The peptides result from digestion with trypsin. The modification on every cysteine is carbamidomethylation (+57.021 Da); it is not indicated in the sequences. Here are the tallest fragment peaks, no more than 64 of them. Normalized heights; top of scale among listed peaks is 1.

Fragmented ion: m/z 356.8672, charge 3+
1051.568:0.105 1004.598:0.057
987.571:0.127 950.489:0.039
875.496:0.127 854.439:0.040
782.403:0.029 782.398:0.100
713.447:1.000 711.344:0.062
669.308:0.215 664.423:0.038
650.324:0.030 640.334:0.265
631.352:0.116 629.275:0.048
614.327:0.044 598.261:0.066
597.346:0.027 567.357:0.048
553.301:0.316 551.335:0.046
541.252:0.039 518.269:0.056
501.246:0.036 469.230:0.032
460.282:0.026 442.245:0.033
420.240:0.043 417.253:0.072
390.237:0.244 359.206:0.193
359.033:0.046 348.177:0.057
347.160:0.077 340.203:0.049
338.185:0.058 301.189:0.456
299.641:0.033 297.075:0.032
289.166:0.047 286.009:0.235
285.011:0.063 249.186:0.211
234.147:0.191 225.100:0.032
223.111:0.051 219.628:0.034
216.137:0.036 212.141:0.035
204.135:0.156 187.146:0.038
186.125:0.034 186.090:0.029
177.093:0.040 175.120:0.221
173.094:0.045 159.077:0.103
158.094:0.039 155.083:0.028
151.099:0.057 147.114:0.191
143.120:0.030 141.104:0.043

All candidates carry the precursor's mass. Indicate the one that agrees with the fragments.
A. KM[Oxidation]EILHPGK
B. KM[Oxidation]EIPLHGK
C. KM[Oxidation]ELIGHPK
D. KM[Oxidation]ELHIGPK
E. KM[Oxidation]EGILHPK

KM[Oxidation]EILHPGK, candidate A. The b and y ions that match come to 9 for A, 5 for B, 6 for C, 6 for D and 2 for E.

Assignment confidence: 99%
Fragment annotation: [(147.11, "y1"), (204.14, "y2"), (301.19, "y3"), (151.10, "y3^2"), (219.63, "y4^2"), (551.34, "y5"), (664.42, "y6"), (518.27, "b4"), (631.35, "b5"), (186.13, "y2-H2O"), (420.24, "y4-H2O"), (212.14, "b2-CH4SO"), (501.25, "b4-NH3"), (567.36, "b5-CH4SO"), (614.33, "b5-NH3")]